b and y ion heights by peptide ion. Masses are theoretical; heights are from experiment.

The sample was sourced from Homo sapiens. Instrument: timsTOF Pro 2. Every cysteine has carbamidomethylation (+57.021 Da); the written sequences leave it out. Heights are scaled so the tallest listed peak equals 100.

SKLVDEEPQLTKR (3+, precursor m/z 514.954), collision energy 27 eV
  [303.2139, 47] <y2>
  [323.2057, 41] <y5^2+>
  [329.2183, 47] <b3>
  [371.7321, 100] <y6^2+>
  [404.2616, 23] <y3>
  [428.2867, 70] <b4>
  [500.7747, 93] <y8^2+>
  [517.3456, 71] <y4>
  [543.3137, 25] <b5>
  [558.2882, 81] <y9^2+>
  [570.3008, 42] <b10^2+>
  [607.8224, 70] <y10^2+>
  [645.4042, 69] <y5>
  [664.3644, 73] <y11^2+>
  [672.3563, 8] <b6>
  [742.4570, 92] <y6>
  [801.3989, 36] <b7>
  [871.4996, 35] <y7>
  [1000.5422, 46] <y8>
  [1115.5691, 10] <y9>
  [1214.6376, 25] <y10>

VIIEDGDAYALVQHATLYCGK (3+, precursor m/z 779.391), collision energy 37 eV
  [364.1649, 100] <y3>
  [527.2283, 29] <y4>
  [588.7952, 38] <y10^2+>
  [627.3348, 14] <b6>
  [640.3123, 16] <y5>
  [645.3372, 48] <y11^2+>
  [680.8557, 28] <y12^2+>
  [741.3600, 40] <y6>
  [762.3874, 81] <y13^2+>
  [798.4069, 91] <b15^2+>
  [812.3971, 54] <y7>
  [813.3989, 26] <b8>
  [941.4436, 22] <y17^2+>
  [949.4560, 12] <y8>
  [976.4622, 27] <b9>
  [1005.9649, 24] <y18^2+>
  [1062.5070, 12] <y19^2+>
  [1077.5146, 55] <y9>
  [1119.0490, 48] <y20^2+>
  [1176.5830, 61] <y10>
  [1289.6671, 36] <y11>
  [1360.7042, 11] <y12>
  [1594.8047, 27] <y14>

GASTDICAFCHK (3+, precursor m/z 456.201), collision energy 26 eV
  [284.1717, 50] <y2>
  [444.2024, 100] <y3>
  [525.7284, 50] <y8^2+>
  [576.2523, 38] <y9^2+>
  [591.2708, 43] <y4>
  [619.7682, 46] <y10^2+>
  [662.3079, 84] <y5>
  [822.3386, 39] <y6>
  [935.4226, 71] <y7>
  [1050.4496, 71] <y8>

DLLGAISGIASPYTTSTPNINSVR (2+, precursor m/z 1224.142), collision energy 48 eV
  [342.2024, 32] <b3>
  [470.2609, 99] <b5>
  [475.2623, 14] <y4>
  [583.3450, 76] <b6>
  [670.3770, 34] <b7>
  [727.3985, 33] <b8>
  [799.4421, 57] <y7>
  [840.4825, 57] <b9>
  [911.5197, 13] <b10>
  [987.5218, 13] <y9>
  [998.5517, 64] <b11>
  [1088.5695, 32] <y10>
  [1189.6172, 50] <y11>
  [1258.6677, 50] <b13>
  [1352.6804, 26] <y12>
  [1359.7155, 37] <b14>
  [1449.7333, 13] <y13>
  [1460.7632, 55] <b15>
  [1536.7653, 72] <y14>
  [1607.8024, 100] <y15>
  [1648.8429, 62] <b17>

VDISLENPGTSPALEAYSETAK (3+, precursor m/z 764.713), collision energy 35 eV
  [415.2187, 13] <b4>
  [506.2533, 35] <y9^2+>
  [528.3028, 33] <b5>
  [535.2722, 41] <y5>
  [590.2982, 95] <y11^2+>
  [657.3454, 55] <b6>
  [698.3356, 87] <y6>
  [761.3752, 62] <y15^2+>
  [769.3727, 100] <y7>
  [898.4153, 38] <y8>
  [1011.4993, 29] <y9>
  [1082.5364, 39] <y10>
  [1179.5892, 42] <y11>
  [1281.6321, 20] <b13>
  [1424.6903, 61] <y14>